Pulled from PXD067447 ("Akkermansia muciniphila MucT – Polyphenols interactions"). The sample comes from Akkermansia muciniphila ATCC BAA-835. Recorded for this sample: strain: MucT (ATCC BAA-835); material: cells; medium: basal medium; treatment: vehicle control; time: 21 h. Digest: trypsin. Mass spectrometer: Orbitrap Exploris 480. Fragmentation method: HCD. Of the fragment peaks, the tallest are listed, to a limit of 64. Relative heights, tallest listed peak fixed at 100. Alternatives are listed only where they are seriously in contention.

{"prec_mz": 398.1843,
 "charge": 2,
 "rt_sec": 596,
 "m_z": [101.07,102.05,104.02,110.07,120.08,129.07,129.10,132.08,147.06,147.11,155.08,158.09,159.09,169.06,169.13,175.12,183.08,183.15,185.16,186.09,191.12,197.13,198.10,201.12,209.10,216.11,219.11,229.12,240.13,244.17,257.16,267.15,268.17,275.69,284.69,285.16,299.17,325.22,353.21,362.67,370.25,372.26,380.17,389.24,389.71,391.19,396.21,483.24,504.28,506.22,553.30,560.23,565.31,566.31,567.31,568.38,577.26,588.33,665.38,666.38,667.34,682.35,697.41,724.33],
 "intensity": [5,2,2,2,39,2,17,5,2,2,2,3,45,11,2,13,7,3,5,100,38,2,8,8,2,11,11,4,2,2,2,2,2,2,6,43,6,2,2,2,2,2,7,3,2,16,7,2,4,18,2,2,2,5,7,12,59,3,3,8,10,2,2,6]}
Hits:
1. AFADTDR: 0.99
PTMs: none
Molecular formula: C33H50N10O13
Mass error: -2.3 ppm
Explained intensity: 34%
Protein match: Biosynthetic arginine decarboxylase (speA, B2UM33)
Precursor neutral mass: 794.354 Da
What each peak is: {"120.08": "immonium F", "158.09": "y_1-NH3+", "175.12": "y_1+", "191.12": "a_2+", "219.11": "b_2+", "362.67": "y_6++", "391.19": "y_3+", "506.22": "b_5+", "560.23": "y_5-NH3+", "577.26": "y_5+", "724.33": "y_6+"}